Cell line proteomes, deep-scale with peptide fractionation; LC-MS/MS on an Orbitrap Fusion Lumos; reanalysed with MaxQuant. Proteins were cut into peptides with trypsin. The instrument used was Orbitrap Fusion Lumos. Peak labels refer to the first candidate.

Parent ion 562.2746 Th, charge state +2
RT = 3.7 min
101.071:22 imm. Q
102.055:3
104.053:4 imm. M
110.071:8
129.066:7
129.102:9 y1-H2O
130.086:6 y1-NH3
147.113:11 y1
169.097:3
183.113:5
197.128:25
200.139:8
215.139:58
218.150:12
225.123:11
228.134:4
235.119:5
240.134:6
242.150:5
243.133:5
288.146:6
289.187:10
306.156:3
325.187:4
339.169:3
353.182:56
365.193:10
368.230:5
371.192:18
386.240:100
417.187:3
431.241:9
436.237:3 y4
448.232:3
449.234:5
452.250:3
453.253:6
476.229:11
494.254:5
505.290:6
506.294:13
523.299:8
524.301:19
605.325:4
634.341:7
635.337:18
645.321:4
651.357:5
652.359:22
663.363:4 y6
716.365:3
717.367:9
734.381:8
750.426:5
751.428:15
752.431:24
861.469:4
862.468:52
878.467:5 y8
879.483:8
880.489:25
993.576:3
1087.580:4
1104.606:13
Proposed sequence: MNSQNLSTTK
Conf.: high
PTMs: none
Bonds covered: 4 of 9
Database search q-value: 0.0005
Observed mass: 1122.535 Da
Residues whose order the peaks leave open: M1-N2, S3-Q4, N5-L6, S7-T9